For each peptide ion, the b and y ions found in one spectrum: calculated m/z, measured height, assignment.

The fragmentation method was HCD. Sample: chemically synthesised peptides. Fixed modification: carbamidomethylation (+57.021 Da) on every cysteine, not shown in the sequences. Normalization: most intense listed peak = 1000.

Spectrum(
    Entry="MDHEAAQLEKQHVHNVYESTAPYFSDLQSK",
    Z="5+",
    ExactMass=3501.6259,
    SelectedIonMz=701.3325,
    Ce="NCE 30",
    ions=[
    (147.11,87,"y1"),
    (234.14,143,"y2"),
    (247.07,41,"b2"),
    (339.18,37,"y6^2"),
    (362.20,120,"y3"),
    (384.13,177,"b3"),
    (412.71,51,"y7^2"),
    (475.29,319,"y4"),
    (513.18,144,"b4"),
    (542.77,642,"y9^2"),
    (552.26,36,"b14^3"),
    (578.29,66,"y10^2"),
    (584.21,112,"b5"),
    (590.28,477,"b15^3"),
    (623.30,681,"b16^3"),
    (655.25,120,"b6"),
    (677.35,893,"y6"),
    (677.65,311,"b17^3"),
    (709.83,58,"b12^2"),
    (720.67,543,"b18^3"),
    (749.68,137,"b19^3"),
    (759.36,85,"b13^2"),
    (783.31,140,"b7"),
    (807.04,34,"b21^3"),
    (824.41,1000,"y7"),
    (827.89,75,"b14^2"),
    (884.91,137,"b15^2"),
    (896.39,59,"b8"),
    (934.45,295,"b16^2"),
    (987.48,421,"y8"),
    (1015.98,103,"b17^2"),
    (1025.44,57,"b9"),
    (1080.50,151,"b18^2"),
    (1084.53,411,"y9"),
    (1210.06,48,"b21^2")
]
)

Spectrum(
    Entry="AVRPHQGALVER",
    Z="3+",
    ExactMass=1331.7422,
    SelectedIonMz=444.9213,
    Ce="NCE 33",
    ions=[
    (171.11,154,"b2"),
    (175.12,833,"y1"),
    (304.16,355,"y2"),
    (327.21,183,"b3"),
    (345.20,400,"b6^2"),
    (373.71,491,"b7^2"),
    (403.23,429,"y3"),
    (409.23,387,"b8^2"),
    (455.25,177,"y8^2"),
    (516.31,320,"y4"),
    (561.33,927,"b5"),
    (581.83,219,"y10^2"),
    (587.35,313,"y5"),
    (631.36,208,"y11^2"),
    (644.37,1000,"y6"),
    (772.43,162,"y7")
]
)

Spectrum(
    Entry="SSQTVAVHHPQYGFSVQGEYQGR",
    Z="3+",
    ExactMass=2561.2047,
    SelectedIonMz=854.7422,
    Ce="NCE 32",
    ions=[
    (175.07,198,"b2"),
    (175.12,92,"y1"),
    (232.14,124,"y2"),
    (303.13,176,"b3"),
    (360.20,93,"y3"),
    (404.18,432,"b4"),
    (419.20,22,"y7^2"),
    (474.24,23,"b9^2"),
    (503.25,80,"b5"),
    (523.26,360,"y4"),
    (574.28,110,"b6"),
    (586.79,143,"b11^2"),
    (652.30,119,"y5"),
    (668.33,31,"b12^2"),
    (673.35,54,"b7"),
    (696.84,112,"b13^2"),
    (709.33,896,"y6"),
    (770.37,65,"b14^2"),
    (808.38,303,"y14^2"),
    (810.41,121,"b8"),
    (813.89,84,"b15^2"),
    (837.38,798,"y7"),
    (876.91,278,"y15^2"),
    (936.45,336,"y8"),
    (945.44,196,"y16^2"),
    (947.47,219,"b9"),
    (994.97,139,"y17^2"),
    (1023.49,498,"y9"),
    (1030.49,555,"y18^2"),
    (1080.02,325,"y19^2"),
    (1130.55,351,"y20^2"),
    (1170.55,144,"y10"),
    (1172.58,48,"b11"),
    (1194.58,48,"y21^2"),
    (1227.58,395,"y11"),
    (1390.64,305,"y12"),
    (1392.67,97,"b13"),
    (1518.70,116,"y13"),
    (1615.75,1000,"y14"),
    (1752.81,88,"y15")
]
)

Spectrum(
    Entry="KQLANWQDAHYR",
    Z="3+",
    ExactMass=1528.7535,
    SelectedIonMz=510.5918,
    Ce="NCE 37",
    ions=[
    (175.12,379,"y1"),
    (238.12,247,"y3^2"),
    (257.16,90,"b2"),
    (273.64,144,"y4^2"),
    (331.16,45,"y5^2"),
    (338.18,474,"y2"),
    (370.24,117,"b3"),
    (371.21,36,"b6^2"),
    (395.19,30,"y6^2"),
    (441.28,97,"b4"),
    (475.24,423,"y3"),
    (488.23,62,"y7^2"),
    (545.25,34,"y8^2"),
    (546.28,902,"y4"),
    (555.32,177,"b5"),
    (580.77,29,"y9^2"),
    (637.31,14,"y10^2"),
    (661.31,1000,"y5"),
    (741.40,65,"b6"),
    (789.36,454,"y6"),
    (975.44,162,"y7"),
    (984.49,14,"b8"),
    (1089.49,101,"y8"),
    (1160.52,109,"y9"),
    (1273.61,8,"y10")
]
)

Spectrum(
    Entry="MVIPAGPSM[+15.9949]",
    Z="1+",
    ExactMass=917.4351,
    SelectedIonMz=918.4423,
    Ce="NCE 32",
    ions=[
    (166.05,125,"y1"),
    (231.12,124,"b2"),
    (253.09,76,"y2"),
    (344.20,38,"b3"),
    (350.14,316,"y3"),
    (407.16,425,"y4"),
    (441.25,18,"b4"),
    (478.20,74,"y5"),
    (569.31,12,"b6"),
    (575.25,1000,"y6"),
    (688.33,93,"y7")
]
)

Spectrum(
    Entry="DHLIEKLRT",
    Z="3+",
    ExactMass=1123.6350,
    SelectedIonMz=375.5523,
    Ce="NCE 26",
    ions=[
    (120.07,16,"y1"),
    (195.13,36,"y3^2"),
    (240.13,139,"b4^2"),
    (253.09,680,"b2"),
    (259.18,197,"y4^2"),
    (276.17,148,"y2"),
    (323.70,60,"y5^2"),
    (366.18,670,"b3"),
    (368.70,10,"b6^2"),
    (380.24,176,"y6^2"),
    (389.25,1000,"y3"),
    (425.25,24,"b7^2"),
    (436.78,607,"y7^2"),
    (479.26,328,"b4"),
    (503.30,16,"b8^2"),
    (505.31,63,"y8^2"),
    (517.35,415,"y4"),
    (608.30,165,"b5"),
    (646.39,256,"y5"),
    (759.47,31,"y6")
]
)

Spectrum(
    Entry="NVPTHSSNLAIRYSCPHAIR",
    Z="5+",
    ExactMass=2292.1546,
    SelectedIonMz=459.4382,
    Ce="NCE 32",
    ions=[
    (175.12,685,"y1"),
    (214.12,288,"b2"),
    (288.20,84,"y2"),
    (297.18,226,"y5^2"),
    (359.24,649,"y3"),
    (424.89,86,"y10^3"),
    (448.57,232,"y11^3"),
    (485.26,73,"b13^3"),
    (486.27,121,"y12^3"),
    (496.30,365,"y4"),
    (502.24,73,"y8^2"),
    (524.28,107,"y13^3"),
    (553.29,362,"y14^3"),
    (580.29,224,"y9^2"),
    (582.30,792,"y15^3"),
    (593.35,453,"y5"),
    (627.99,923,"y16^3"),
    (636.84,347,"y10^2"),
    (661.67,240,"y17^3"),
    (672.35,1000,"y11^2"),
    (728.90,323,"y12^2"),
    (753.38,86,"y6"),
    (785.92,388,"y13^2"),
    (829.43,445,"y14^2"),
    (872.95,889,"y15^2")
]
)

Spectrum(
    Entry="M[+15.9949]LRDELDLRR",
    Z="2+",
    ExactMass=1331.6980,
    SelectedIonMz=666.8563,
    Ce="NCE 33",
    ions=[
    (175.12,1000,"y1"),
    (261.13,19,"b2"),
    (331.22,79,"y2"),
    (401.23,20,"y6^2"),
    (417.23,31,"b3"),
    (444.30,298,"y3"),
    (532.25,75,"b4"),
    (579.80,128,"b9^2"),
    (593.34,22,"y9^2"),
    (661.30,30,"b5"),
    (672.42,22,"y5"),
    (801.46,58,"y6"),
    (889.41,328,"b7"),
    (1002.49,34,"b8"),
    (1158.59,141,"b9")
]
)

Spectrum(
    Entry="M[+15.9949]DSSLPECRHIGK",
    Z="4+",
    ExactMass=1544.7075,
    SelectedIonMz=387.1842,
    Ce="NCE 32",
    ions=[
    (147.11,466,"y1"),
    (159.11,15,"y3^2"),
    (204.13,600,"y5^3"),
    (204.13,600,"y2"),
    (257.47,97,"y6^3"),
    (263.07,525,"b2"),
    (317.22,161,"y3"),
    (332.84,405,"y8^3"),
    (350.10,74,"b3"),
    (385.71,210,"y6^2"),
    (437.13,82,"b4"),
    (450.23,267,"y7^2"),
    (454.28,28,"y4"),
    (498.76,1000,"y8^2"),
    (555.30,37,"y9^2"),
    (598.81,26,"y10^2"),
    (610.38,43,"y5"),
    (770.41,198,"y6"),
    (899.45,195,"y7"),
    (996.50,47,"y8")
]
)

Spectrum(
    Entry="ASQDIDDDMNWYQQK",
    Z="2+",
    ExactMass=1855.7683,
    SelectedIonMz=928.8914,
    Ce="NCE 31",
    ions=[
    (147.11,159,"y1"),
    (159.08,127,"b2"),
    (275.17,319,"y2"),
    (287.14,102,"b3"),
    (402.16,993,"b4"),
    (403.23,370,"y3"),
    (515.25,117,"b5"),
    (566.29,866,"y4"),
    (630.27,38,"b6"),
    (752.37,470,"y5"),
    (860.33,22,"b8"),
    (866.42,397,"y6"),
    (997.46,347,"y7"),
    (1112.48,293,"y8"),
    (1227.51,347,"y9"),
    (1342.54,1000,"y10"),
    (1455.62,226,"y11"),
    (1570.65,237,"y12")
]
)